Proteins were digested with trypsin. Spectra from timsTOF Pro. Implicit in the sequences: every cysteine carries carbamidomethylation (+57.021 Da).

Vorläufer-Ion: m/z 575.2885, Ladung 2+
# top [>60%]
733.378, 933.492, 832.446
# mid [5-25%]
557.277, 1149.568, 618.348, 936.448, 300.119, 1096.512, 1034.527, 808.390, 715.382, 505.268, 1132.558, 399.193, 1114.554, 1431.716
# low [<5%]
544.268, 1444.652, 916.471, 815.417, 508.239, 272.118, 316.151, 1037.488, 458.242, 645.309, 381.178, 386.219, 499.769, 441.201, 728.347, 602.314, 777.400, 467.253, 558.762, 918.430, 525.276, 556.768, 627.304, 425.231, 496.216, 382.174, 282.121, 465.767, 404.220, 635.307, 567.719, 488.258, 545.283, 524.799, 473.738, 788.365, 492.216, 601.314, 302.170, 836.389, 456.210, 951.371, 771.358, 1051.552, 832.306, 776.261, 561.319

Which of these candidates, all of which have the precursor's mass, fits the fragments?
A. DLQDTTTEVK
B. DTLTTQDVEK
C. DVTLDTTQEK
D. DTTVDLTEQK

D

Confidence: 99%
Fragment ions: b_3-H2O = 300.119; internal-TVD = 316.151; b_4-H2O = 399.193; y_3 = 404.220; y_8-H2O²⁺ = 458.242; y_8²⁺ = 467.253; y_4 = 505.268; y_5-NH3 = 601.314; y_5 = 618.348; b_6-H2O = 627.304; b_6 = 645.309; b_7-H2O = 728.347; y_6 = 733.378; y_7-NH3 = 815.417; y_7 = 832.446; y_8-NH3 = 916.471; y_8 = 933.492; y_9 = 1034.527; precursor = 1149.568